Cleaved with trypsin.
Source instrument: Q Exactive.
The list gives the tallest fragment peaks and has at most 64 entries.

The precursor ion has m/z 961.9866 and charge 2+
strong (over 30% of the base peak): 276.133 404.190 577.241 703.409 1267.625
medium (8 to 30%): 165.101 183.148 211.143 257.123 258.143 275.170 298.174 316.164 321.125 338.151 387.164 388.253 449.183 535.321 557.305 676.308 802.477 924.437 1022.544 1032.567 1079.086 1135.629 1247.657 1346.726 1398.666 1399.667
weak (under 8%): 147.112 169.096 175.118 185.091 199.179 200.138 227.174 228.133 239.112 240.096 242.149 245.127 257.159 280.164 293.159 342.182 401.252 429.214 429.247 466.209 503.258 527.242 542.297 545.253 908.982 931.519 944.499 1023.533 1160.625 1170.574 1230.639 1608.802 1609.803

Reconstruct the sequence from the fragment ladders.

The precursor ion (m/z 961.9866, charge 2+) has a neutral mass of 1921.959 Da.

The y ions, taken from the C-terminus, build up from water plus a proton (19.018):
y1 147.112: +128.094 = K
y2 275.170: +128.058 = Q
y3 388.253: +113.083 = L/I
y4 535.321: +147.068 = F
y6 703.409: +168.088 = tentatively A + P, order unknown
y7 802.477: +99.068 = V
y8 931.519: +129.042 = E
y9 1032.567: +101.048 = T
y10 1160.625: +128.058 = Q
y11 1247.657: +87.032 = S
y12 1346.726: +99.069 = V
Step from the final y ion to the whole peptide (MH+): 576.24 = a gap of unknown composition

b ladder as read from the N-terminus, with a proton (1.007) as the base:
b ion 321.125: +320.118 = a gap of unknown composition
b ion 449.183: +128.058 = Q
b ion 577.241: +128.058 = Q
b ion 676.308: +99.067 = V

Partial sequence: <gap 320.118>QQVSQTEV<gap 168.088>FLQK. I and L are not distinguished.

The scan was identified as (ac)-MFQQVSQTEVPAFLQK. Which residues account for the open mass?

The gap of 320.118 is (ac)-MF, calculated 320.119.
The gap of 168.088 is PA, calculated 168.090.
Peptide mass: 1921.961 Da (calculated).

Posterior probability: 0.99
Matched peaks: y1 at 147.11; y2 at 275.17; y3 at 388.25; y4 at 535.32; y6 at 703.41; y7 at 802.48; y8 at 931.52; y9 at 1032.57; y10 at 1160.63; y11 at 1247.66; y12 at 1346.73; b2 at 321.13; b3 at 449.18; b4 at 577.24; b5 at 676.31; y2-H2O at 257.16; y2-NH3 at 258.14; y11-NH3 at 1230.64; internal PAF at 316.16; internal FQQ at 404.19; internal PAFL at 429.25; internal FQQV at 503.26; internal PAFLQ at 557.31